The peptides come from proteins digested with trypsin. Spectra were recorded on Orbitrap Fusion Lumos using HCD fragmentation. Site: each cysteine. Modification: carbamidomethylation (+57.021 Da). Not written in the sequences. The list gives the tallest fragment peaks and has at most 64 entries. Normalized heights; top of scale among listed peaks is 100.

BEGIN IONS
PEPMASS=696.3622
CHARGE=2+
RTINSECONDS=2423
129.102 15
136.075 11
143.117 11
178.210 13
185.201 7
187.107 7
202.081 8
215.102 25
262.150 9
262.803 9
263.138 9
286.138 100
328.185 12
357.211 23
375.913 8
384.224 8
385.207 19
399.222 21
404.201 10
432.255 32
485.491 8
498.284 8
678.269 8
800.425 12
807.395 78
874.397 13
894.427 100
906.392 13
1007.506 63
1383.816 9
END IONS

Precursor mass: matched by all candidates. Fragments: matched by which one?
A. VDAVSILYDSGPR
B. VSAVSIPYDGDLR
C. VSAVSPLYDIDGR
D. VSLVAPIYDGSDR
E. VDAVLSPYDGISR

E; VDAVLSPYDGISR. Series b and y, matched ions: 6 for A, 2 for B, 2 for C, 1 for D and 10 for E.

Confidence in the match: almost certain, 99%
Fragment assignments: immonium Y = 136.08; a2 = 187.11; b2 = 215.10; y2 = 262.15; b3 = 286.14; a4 = 357.21; b4 = 385.21; int. DAVL = 399.22; y7^2+ = 404.20; y4 = 432.26; b5 = 498.28; y7 = 807.40; y8 = 894.43; y9 = 1007.51